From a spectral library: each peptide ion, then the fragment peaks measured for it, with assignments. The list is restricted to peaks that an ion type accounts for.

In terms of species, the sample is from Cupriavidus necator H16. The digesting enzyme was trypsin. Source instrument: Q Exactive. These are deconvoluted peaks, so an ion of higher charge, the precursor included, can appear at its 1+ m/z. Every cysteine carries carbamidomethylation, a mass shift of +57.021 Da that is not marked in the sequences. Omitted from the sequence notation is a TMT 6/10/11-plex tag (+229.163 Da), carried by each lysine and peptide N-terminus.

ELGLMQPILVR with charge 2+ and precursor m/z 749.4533
101.072;74 "imm. Q"|102.056;31 "imm. E"|104.054;61 "imm. M"|112.088;39 "imm. R-17"|158.093;53 "y1-17"|175.120;317 "y1"
230.171;376 "whole tag"|324.230;36 "internal-PIL"|331.219;108 "a1"|359.215;171 "b1"|472.299;46 "b2"|529.320;80 "b3"
580.384;27 "y5-17"|597.411;48 "y5"|642.404;149 "b4"|773.445;109 "b5"|856.509;44 "y7"|873.508;27 "a6"
901.503;178 "b6"|1026.615;87 "y9"|1111.639;36 "b8"|1139.699;128 "y10"|1497.907;999 "p"
Estimated probability: 99%

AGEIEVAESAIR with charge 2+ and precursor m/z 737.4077
102.056;23 "imm. E"|112.088;31 "imm. R-17"|158.093;43 "y1-17"|175.120;221 "y1"|230.171;364 "whole tag"|271.178;41 "y2-17"
273.214;61 "a1"|288.205;20 "y2"|301.209;69 "b1"|446.274;100 "y4"|459.278;28 "a3"|487.273;89 "b3"
572.360;15 "a4"|600.359;43 "b4"|646.356;23 "y6"|729.400;176 "b5"|745.423;52 "y7"|828.469;126 "b6"
874.463;42 "y8"|899.506;104 "b7"|987.547;51 "y9"|1097.569;32 "b9-18"|1115.583;46 "b9"|1168.608;17 "b10-18"
1173.615;74 "y11"|1186.613;20 "b10"|1473.812;999 "p"
Estimated probability: 99%

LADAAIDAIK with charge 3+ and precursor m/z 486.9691
157.135;85 "internal-AI-28"|185.130;41 "internal-AI"|201.124;45 "internal-ID-28"|229.120;121 "internal-ID"|230.172;428 "whole tag"|300.157;35 "internal-AID"
315.261;83 "a1"|343.256;228 "b1"|376.278;999 "y1"|414.293;61 "b2"|489.362;332 "y2"|529.321;487 "b3"
560.399;209 "y3"|572.363;39 "a4"|600.358;599 "b4"|643.400;132 "a5"|671.395;765 "b5"|675.426;240 "y4"
784.480;31 "b6"|899.506;133 "b7"|970.543;24 "b8"
Estimated probability: 99%

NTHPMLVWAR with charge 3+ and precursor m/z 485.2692
110.072;999 "imm. H"|112.088;145 "imm. R-17"|158.093;186 "y1-17"|159.093;592 "imm. W"|175.120;892 "y1"|201.107;441 "internal-PM-28"
229.102;338 "internal-PM"|229.131;88 "y2-17"|230.172;881 "whole tag"|340.192;91 "b4(2+)"|342.187;159 "internal-PML"|344.216;390 "b1"
415.211;142 "y3-17"|417.268;320 "a2"|427.252;161 "b2-18"|432.237;198 "y3"|445.263;672 "b2"|531.307;334 "y4"
554.328;885 "a3"|582.322;781 "b3"|644.390;722 "y5"|775.430;554 "y6"|810.417;127 "b5"|872.483;337 "y7"
Estimated probability: 99%

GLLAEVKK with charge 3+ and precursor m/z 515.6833
102.056;53 "imm. E"|230.171;866 "whole tag"|287.196;143 "b1"|372.283;99 "a2"|376.277;999 "y1"|400.279;157 "b2"
513.362;89 "b3"|713.441;112 "b5"|733.538;58 "y2"|832.605;120 "y3"|1032.675;59 "y5"|1145.768;105 "y6"
1169.772;74 "b7"
Estimated probability: 99%